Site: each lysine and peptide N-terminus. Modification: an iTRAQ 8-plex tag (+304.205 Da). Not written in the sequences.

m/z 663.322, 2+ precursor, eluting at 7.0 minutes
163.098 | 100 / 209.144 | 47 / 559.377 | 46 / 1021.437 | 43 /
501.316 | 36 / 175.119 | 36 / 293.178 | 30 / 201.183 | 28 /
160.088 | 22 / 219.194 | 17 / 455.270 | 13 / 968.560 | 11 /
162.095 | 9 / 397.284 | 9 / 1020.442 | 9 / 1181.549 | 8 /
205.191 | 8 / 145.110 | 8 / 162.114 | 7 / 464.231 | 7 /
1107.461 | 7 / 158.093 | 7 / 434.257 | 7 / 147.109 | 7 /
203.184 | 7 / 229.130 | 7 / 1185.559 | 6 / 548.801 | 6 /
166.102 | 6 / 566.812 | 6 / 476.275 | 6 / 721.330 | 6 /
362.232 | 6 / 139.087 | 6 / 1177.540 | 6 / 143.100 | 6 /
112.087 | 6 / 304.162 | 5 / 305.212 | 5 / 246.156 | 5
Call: GNEQESMAR
Assignment confidence: 90%
PTMs: only the fixed ones
Molecular formula: C45[13C]7H88N17[15N]O20S
Theoretical neutral mass: 1324.6348 Da
Cleavages seen: 6 of 8
Protein match: Signal recognition particle 54 kDa protein (A0A3Q1EXW6)
Residues: 363-371
Organism: Acanthochromis polyacanthus
Measured neutral mass: 1324.629 Da
Order not shown by the fragments: Q4-E5, S6-M7
Explained peaks: Imm-R-NH3 = 112.087 | y1-NH3 = 158.093 | y1 = 175.119 | y2-NH3 = 229.130 | y2 = 246.156 | intact tag = 305.212 | b1 = 362.232 | y4 = 464.231 | b2 = 476.275 | y6 = 721.330

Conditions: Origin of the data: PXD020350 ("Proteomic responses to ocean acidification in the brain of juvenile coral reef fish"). Material from Acanthochromis polyacanthus was analysed. Recorded for this sample: material: whole brain; time: juvenile, 5 weeks old; extract: protein, tryptic peptides, SCX fractionated; mixed channels: control and elevated CO2 (short-term, long-term, inter-generational) for sensitive and tolerant parental phenotypes. Digestion enzyme: trypsin. The mass spectrometer used for acquisition was Q Exactive HF.